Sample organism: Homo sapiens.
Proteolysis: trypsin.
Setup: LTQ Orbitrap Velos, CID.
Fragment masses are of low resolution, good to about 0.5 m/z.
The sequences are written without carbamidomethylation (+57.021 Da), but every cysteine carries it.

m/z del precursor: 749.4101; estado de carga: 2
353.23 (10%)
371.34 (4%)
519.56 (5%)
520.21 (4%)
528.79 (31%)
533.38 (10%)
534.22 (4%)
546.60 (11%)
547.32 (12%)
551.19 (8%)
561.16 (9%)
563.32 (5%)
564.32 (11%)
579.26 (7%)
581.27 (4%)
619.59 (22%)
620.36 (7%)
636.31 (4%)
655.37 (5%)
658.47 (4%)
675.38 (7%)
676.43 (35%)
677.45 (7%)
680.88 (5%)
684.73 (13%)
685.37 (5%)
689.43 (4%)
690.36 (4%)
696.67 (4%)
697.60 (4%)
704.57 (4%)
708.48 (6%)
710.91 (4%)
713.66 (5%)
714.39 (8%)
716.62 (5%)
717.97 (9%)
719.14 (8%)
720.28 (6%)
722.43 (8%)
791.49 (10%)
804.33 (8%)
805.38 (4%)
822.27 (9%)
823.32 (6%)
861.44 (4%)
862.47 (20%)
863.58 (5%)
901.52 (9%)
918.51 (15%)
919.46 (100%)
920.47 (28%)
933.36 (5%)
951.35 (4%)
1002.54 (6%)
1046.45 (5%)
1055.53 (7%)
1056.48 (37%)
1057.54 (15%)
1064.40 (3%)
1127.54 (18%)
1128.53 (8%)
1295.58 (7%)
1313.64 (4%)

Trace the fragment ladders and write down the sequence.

Precursor m/z 749.4101, charge 2+, neutral mass 1496.806 Da.

y series (read from the C-terminus; start 19.018, water plus a proton):
y 547.32: +528.30 = a gap that this step does not resolve
y 676.43: +129.11 = E
y 791.49: +115.06 = D
y 862.47: +70.98 = A
y 919.46: +56.99 = G
y 1056.48: +137.02 = H
y 1127.54: +71.06 = A
Intact peptide (MH+) less the final y ion: 370.27 = a gap that this step does not resolve

Beginning at a proton (1.007), read the b ions from the N-terminus:
b 579.26: +578.25 = a gap that this step does not resolve
b 636.31: +57.05 = G
b 822.27: +185.96 = a mass that would fit W, or A + D, or E + G, or S + V
b 951.35: +129.08 = E
b 1064.40: +113.05 = L/I
b 1313.64: +249.24 = a gap that this step does not resolve
Step from the final b ion to the whole peptide (MH+ - H2O): 166.16 = a gap that this step does not resolve

That gives <370.27>AHGADEL<249.24><166.16>; these steps do not settle the rest. L is written for L/I.

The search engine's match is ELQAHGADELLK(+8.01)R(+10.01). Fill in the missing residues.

The gap of 370.27 is ELQ, calculated 370.185.
The gap of 249.24 is LK(+8.01), calculated 249.193.
The gap of 166.16 is R(+10.01), calculated 166.109.
The peptide's calculated mass is 1496.807 Da.

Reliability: confident, 99%
Assignments:
b3-H2O 353.23
y9²⁺ 528.79
y4 547.32
a5 551.19
b5-H2O 561.16
y10²⁺ 564.32
b5 579.26
b6 636.31
y5 676.43
y5 13C 677.45
y12²⁺ 684.73
y6 791.49
b8-H2O 804.33
b8 822.27
b8 13C 823.32
y7 862.47
y7 13C 863.58
y8-H2O 901.52
y8 919.46
y8 13C 920.47
b9-H2O 933.36
b9 951.35
b10-H2O 1046.45
y9 1056.48
y9 13C 1057.54
b10 1064.40
y10 1127.54
y10 13C 1128.53
b12-H2O 1295.58
b12 1313.64